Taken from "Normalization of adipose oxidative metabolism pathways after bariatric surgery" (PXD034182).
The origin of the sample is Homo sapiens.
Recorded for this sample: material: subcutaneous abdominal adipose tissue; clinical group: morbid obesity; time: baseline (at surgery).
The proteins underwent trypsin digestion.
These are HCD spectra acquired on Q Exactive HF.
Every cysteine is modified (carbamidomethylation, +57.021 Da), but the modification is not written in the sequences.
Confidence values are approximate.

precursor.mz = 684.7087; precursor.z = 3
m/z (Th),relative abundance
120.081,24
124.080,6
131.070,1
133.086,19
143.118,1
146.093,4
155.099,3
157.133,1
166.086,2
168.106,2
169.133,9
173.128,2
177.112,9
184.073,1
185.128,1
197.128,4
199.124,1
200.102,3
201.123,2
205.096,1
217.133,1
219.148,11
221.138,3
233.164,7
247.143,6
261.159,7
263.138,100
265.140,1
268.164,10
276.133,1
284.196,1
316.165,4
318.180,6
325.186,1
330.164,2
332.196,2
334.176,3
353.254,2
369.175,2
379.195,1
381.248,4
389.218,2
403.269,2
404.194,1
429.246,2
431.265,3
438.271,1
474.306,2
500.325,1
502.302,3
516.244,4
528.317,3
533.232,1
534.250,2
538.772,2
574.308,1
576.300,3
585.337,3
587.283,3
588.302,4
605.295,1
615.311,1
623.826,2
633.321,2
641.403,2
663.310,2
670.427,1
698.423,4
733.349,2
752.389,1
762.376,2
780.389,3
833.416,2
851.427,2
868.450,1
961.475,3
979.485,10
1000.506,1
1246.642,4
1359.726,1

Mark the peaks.
Imm-F = 120.08, internal AI-CO = 157.13, y1 = 166.09, internal PV-CO = 169.13, internal SL-CO = 173.13, internal AI = 185.13, internal PV = 197.13, internal AQ = 200.10, internal SL = 201.12, internal GF = 205.10, a2 = 219.15, internal IF-CO = 233.16, b2 = 247.14, internal IF = 261.16, y2 = 263.14, internal PVA = 268.16, internal GFA = 276.13, internal VAI = 284.20, b3-H2O = 316.17, internal FLG = 318.18, internal QPV = 325.19, internal SLE = 330.16, internal AIF = 332.20, b3 = 334.18, internal PVAI = 381.25, internal GFAQ = 404.19, b4-H2O = 429.25, internal VAIF = 431.27, internal PVAIF = 528.32, b5 = 576.30, b6-H2O = 615.31, b6 = 633.32, internal PVAIFL = 641.40, b7-H2O = 762.38, b7 = 780.39, b8-H2O = 833.42, b8 = 851.43, b9-H2O = 961.48, b9 = 979.49, b12 = 1246.64, b13 = 1359.73

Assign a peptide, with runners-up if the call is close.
{"FVSLEGFAQPVAIFLGIPF": 0.99}

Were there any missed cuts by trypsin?
The peptide contains none.